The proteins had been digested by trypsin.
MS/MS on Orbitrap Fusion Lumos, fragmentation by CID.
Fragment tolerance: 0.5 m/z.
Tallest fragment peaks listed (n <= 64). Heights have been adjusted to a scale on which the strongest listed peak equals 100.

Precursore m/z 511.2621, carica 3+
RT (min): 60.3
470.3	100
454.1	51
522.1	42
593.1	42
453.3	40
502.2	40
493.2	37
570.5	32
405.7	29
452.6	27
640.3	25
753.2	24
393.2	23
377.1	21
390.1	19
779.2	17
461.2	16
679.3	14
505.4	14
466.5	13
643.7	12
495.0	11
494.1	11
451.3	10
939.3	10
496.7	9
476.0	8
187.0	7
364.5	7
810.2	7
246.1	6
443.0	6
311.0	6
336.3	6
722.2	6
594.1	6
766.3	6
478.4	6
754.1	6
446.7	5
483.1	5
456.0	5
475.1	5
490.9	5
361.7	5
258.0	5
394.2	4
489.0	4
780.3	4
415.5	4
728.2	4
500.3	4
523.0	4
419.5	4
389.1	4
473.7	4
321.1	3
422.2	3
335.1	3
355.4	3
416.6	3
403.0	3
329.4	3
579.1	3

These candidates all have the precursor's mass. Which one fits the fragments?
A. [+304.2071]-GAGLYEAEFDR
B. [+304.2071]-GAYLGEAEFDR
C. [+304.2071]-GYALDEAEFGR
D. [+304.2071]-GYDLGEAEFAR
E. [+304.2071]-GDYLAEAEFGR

D - [+304.2071]-GYDLGEAEFAR. b and y ions that find a matching peak: 2 for A, 1 for B, 1 for C, 13 for D and 6 for E.

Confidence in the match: 99%
Ions assigned: 246.1 = y2 | 361.7 = y6^2 | 377.1 = b4^2 | 390.1 = y7^2 | 393.2 = y3 | 394.2 = y3 13C | 405.7 = b5^2 | 446.7 = y8^2 | 461.2 = b6-H2O^2 | 470.3 = b6^2 | 496.7 = b7-H2O^2 | 522.1 = y4 | 523.0 = y4 13C | 570.5 = b8^2 | 593.1 = y5 | 594.1 = y5 13C | 640.3 = b3 | 643.7 = b9^2 | 679.3 = b10^2 | 722.2 = y6 | 753.2 = b4 | 754.1 = b4 13C | 779.2 = y7 | 780.3 = y7 13C | 939.3 = b6